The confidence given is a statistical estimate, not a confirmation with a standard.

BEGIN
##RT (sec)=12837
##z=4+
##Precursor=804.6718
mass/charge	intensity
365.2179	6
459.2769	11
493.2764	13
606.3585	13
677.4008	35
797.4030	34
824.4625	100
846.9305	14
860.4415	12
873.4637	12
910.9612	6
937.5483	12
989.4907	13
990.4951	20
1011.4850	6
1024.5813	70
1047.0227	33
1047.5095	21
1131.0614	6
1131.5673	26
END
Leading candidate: ALMSDDHLKPGDTVLVQGTGGVSIFALQFAK
Chance of being right: 90%
Formula: C144H231N37O44S; Monoisotopic mass: 3214.6696 Da; Precursor mass error: -3.6 ppm; Share of listed intensity explained: 81%; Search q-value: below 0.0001; Source protein: Alcohol dehydrogenase, zinc-containing (PP_4760, Q88DR3); Species: Pseudomonas putida; Precursor neutral mass: 3214.658 Da
Peak identities: y3 (365.2179) | y4 (493.2764) | y5 (606.3585) | y6 (677.4008) | b15(2+) (797.4030) | y7 (824.4625) | b16(2+) (846.9305) | b17(2+) (910.9612) | y8 (937.5483) | b9 (1011.4850) | y9 (1024.5813) | b21(2+) (1047.0227) | b23-H2O(2+) (1131.0614) | b23-NH3(2+) (1131.5673)

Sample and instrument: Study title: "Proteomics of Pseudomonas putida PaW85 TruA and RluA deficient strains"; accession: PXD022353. The material is from Pseudomonas putida KT2440. Sample details: strain: PaW85 (KT2440 isogenic); material: whole cells; genotype: wild type; medium: M9 glucose + casamino acids; time: mid-log phase. The peptides come from proteins digested with trypsin. Run on LTQ Orbitrap XL.